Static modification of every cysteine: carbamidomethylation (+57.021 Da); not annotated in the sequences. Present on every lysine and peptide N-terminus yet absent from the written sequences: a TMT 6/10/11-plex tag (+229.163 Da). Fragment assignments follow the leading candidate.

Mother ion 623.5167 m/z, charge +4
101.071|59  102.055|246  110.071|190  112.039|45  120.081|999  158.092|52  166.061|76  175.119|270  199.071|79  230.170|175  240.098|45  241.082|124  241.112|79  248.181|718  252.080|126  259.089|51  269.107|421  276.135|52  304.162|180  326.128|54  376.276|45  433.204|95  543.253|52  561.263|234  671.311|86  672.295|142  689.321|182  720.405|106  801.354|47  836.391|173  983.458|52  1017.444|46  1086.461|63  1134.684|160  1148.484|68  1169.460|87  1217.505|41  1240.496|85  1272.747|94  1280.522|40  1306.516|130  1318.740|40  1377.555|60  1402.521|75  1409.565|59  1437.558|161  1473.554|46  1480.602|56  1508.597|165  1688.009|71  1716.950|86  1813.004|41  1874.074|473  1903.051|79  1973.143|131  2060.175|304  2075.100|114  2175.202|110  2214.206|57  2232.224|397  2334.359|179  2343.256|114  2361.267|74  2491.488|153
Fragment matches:
175.119 → y1 +R
304.162 → y2 +E
433.204 → y3 +E
561.263 → y4 +Q
689.321 → y5 +Q
836.391 → y6 +F
983.458 → y7 +F
672.295 → y10++ +CEA
1017.444 → b7
1148.484 → b8 +M
1437.558 → b10 +CE
1508.597 → b11 +A
158.092 → y1-NH3
543.253 → y4-H2O
671.311 → y5-H2O
1409.565 → a10
1480.602 → a11
101.071 → imm. Q
102.055 → imm. E
110.071 → imm. H
120.081 → imm. F
230.170 → tag ion
Suggested sequence: MHGNTCSMCEAFFQQEER, 0.99
Molecular formula: C99[13C]4H156N29[15N]O34S4 | Theoretical neutral mass: 2490.0388 Da | Intensity explained: 41% | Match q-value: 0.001 | Source protein: Serine protease inhibitor Kazal-type 5 (SPINK5, Q9NQ38) | Protein's organism: Homo sapiens | Measured neutral mass: 2490.038 Da

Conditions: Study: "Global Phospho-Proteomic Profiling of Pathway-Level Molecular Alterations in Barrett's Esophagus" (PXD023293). Organism of origin: Homo sapiens. Recorded for this sample: material: esophageal biopsy; multiplexed: Barrett's esophagus, paired adjacent normal and non-Barrett's control biopsies. Digestion of the proteins employed trypsin. The instrument used was Q Exactive HF-X. Note that fragments of known charge are reported as if singly charged.